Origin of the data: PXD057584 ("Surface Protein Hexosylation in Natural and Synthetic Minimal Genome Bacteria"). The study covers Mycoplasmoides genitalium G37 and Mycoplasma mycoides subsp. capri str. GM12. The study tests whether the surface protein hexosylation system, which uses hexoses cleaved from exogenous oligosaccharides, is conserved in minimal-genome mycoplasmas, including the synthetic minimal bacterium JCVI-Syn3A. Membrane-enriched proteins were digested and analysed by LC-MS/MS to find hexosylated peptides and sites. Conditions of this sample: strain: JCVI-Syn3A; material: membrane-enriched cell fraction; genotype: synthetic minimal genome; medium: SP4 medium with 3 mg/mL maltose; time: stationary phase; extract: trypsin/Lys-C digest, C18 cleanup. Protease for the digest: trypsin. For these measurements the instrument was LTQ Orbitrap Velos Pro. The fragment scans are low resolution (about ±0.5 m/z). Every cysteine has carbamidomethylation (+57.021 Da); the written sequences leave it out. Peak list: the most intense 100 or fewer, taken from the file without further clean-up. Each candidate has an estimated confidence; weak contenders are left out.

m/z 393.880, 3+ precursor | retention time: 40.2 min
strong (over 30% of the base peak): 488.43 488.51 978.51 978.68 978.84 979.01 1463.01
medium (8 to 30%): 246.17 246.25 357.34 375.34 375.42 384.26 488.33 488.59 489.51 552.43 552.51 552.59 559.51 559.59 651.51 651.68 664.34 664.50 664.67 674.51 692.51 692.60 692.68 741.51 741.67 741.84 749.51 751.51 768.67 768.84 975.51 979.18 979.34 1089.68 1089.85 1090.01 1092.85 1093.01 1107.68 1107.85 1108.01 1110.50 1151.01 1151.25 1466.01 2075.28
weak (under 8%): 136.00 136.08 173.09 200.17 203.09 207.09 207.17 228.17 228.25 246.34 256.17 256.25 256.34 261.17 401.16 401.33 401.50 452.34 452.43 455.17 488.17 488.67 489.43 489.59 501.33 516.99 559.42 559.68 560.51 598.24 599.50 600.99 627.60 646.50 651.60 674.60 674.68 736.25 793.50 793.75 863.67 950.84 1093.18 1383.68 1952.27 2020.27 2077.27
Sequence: SDKPTYIEVK
P(correct): 0.90
Calculated mass: 1178.6183 Da
Backbone bonds with an ion: 6 of 9
Protein: Transketolase (tkt, A0AAE2EHI4)
Position in protein: 235-244
Measured neutral mass: 1178.618 Da
Residues the ladder does not order: K3-T5, V9-K10
Peaks accounted for:
246.25	y2
375.34	y3
488.51	y4
651.51	y5
1093.01	y9
203.09	b2
692.60	b6
228.25	y2-H2O
357.34	y3-H2O
256.25	b5-H2O++
674.51	b6-H2O
136.08	immonium Y